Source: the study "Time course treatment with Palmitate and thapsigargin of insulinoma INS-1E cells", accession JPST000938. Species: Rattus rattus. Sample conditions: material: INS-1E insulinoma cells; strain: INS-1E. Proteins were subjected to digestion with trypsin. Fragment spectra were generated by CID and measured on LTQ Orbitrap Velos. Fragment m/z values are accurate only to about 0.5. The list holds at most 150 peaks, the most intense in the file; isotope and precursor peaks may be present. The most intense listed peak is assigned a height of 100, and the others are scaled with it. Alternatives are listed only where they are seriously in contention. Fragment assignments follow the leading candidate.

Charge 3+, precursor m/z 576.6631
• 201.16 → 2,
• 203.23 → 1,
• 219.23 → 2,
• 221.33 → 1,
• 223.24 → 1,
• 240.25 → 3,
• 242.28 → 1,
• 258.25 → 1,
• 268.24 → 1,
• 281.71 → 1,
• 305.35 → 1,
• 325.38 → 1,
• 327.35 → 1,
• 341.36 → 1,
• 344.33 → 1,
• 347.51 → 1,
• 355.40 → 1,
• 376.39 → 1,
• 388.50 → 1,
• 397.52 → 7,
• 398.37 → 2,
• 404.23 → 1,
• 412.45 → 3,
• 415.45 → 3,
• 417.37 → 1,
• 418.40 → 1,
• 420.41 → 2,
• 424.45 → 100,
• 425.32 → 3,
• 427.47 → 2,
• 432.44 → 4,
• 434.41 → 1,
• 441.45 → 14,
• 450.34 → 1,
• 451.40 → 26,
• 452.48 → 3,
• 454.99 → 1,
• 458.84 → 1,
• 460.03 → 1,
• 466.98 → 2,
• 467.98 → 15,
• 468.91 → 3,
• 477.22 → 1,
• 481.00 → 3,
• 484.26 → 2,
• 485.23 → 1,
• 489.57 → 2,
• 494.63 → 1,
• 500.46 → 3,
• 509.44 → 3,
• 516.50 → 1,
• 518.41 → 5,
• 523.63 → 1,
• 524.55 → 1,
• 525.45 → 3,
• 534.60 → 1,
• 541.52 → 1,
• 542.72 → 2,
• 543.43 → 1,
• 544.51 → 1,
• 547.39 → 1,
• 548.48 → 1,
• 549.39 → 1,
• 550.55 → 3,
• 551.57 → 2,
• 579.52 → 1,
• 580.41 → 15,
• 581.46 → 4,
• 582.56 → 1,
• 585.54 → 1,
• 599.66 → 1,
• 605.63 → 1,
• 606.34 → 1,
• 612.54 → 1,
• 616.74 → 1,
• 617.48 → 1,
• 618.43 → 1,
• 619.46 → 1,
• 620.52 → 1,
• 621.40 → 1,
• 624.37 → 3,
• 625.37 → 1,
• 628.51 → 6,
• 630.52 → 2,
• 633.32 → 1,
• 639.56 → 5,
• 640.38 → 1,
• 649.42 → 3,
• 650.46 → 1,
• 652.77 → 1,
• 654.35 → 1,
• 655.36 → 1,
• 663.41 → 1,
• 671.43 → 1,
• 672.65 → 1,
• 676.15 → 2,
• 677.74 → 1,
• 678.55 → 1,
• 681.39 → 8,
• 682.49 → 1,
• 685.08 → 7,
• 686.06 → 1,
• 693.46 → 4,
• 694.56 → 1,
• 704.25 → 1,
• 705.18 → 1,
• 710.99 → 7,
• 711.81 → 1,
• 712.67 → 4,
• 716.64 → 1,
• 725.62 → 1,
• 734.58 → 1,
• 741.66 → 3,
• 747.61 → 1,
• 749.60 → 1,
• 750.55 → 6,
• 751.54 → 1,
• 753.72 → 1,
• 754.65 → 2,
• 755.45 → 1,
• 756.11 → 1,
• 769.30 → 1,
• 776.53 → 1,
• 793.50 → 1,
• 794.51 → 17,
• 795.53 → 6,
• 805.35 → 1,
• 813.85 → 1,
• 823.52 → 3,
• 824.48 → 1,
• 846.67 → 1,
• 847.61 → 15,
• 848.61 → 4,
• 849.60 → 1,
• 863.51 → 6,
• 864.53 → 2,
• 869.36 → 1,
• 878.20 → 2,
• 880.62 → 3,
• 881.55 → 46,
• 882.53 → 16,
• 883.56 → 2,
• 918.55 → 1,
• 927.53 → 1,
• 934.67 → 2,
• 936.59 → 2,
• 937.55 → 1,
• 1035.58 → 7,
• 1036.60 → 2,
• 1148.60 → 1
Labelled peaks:
y1 +K(+304.21) 451.40
y2 +E 580.41
y3 +I 693.46
y4 +G 750.55
y5 +P 847.61
y5++ 424.45
y6++ +S 467.98
b3 +(+304.21)-DGF 624.37
b4 +G 681.39
b5 +L 794.51
b6 +S 881.55
b6++ 441.45
b8 +PG 1035.58
b8++ 518.41
b10++ +IE 639.56
b6-H2O 863.51
b6-H2O++ 432.44
b8-H2O++ 509.44
y1 13C 452.48
y2 13C 581.46
b3 13C 625.37
b4 13C 682.49
y3 13C 694.56
y4 13C 751.54
b5 13C 795.53
y5 13C 848.61
b6-H2O 13C 864.53
b6 13C 882.53
b8 13C 1036.60
Putative peptide: (+304.21)-DGFGLSPGIEK(+304.21)
How sure: secure, 99%
Precursor error: -2.3 ppm
Explained intensity: 66%
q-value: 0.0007
Order not fixed by the main ion series: D1-F3